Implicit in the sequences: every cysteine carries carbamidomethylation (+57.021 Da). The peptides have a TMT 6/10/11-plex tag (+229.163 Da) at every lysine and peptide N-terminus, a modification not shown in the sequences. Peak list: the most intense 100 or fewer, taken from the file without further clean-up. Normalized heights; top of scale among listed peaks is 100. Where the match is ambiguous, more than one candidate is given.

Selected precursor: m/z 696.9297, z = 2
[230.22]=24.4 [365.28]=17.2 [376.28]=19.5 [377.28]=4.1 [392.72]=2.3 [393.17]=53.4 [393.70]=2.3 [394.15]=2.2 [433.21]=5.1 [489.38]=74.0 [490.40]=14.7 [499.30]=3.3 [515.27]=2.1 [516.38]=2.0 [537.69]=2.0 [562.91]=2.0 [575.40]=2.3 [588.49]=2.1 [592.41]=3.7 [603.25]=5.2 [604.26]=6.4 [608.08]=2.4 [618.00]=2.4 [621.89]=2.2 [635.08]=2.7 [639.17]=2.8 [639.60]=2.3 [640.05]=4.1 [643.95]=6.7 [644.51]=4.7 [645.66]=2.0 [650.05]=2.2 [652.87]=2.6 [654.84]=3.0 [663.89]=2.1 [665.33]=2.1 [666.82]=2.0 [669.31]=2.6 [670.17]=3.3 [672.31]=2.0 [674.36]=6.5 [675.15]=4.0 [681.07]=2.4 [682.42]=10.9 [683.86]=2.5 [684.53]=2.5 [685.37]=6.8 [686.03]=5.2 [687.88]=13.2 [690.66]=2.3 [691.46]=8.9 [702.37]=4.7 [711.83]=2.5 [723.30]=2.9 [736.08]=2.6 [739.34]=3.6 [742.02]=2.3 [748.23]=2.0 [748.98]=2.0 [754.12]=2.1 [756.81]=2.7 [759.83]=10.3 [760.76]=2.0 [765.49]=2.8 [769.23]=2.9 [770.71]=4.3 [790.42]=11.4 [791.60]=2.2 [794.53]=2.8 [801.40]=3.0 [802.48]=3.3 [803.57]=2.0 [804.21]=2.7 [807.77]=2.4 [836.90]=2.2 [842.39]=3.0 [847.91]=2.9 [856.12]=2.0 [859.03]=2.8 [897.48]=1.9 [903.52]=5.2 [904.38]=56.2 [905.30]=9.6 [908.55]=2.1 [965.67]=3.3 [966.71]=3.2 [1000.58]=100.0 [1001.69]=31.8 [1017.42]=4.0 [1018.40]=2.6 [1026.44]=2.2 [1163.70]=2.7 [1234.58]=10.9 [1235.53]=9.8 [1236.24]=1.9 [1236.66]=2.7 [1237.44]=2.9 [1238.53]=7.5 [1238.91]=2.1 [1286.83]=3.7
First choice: YPLVSDLK
ID confidence: confident, 99%
Modifications: only the fixed ones
Formula: C60[13C]8H111N11[15N]2O17
Mass error: +1.3 ppm
Share of listed intensity explained: 59%
Bonds covered: 7 of 7
Protein: thioredoxin-dependent peroxiredoxin (PCC_0046, B1X3I7)
Protein positions: 100-107
Measured neutral mass: 1391.845 Da
Interpreted peaks: 376.28 y(1), 489.38 y(2), 604.26 y(3), 691.46 y(4), 790.42 y(5), 903.52 y(6), 1000.58 y(7), 393.17 b(1), 603.25 b(3), 702.37 b(4), 904.38 b(6), 1017.42 b(7), 365.28 a(1), 575.40 a(3), 687.88 prec-H2O++, 377.28 y(1) M+1, 791.60 y(5) M+1, 905.30 b(6) M+1, 1001.69 y(7) M+1, 1018.40 b(7) M+1

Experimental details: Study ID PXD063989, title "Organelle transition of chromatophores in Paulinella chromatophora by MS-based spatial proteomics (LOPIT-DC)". Taxonomy: Paulinella chromatophora. The sample: material: cells; channels: 10 differential centrifugation fractions plus whole cell lysate. The protease used was trypsin. Fragmentation by CID; spectra measured on Orbitrap Fusion Lumos. MS2 resolution: low (0.5 m/z tolerance).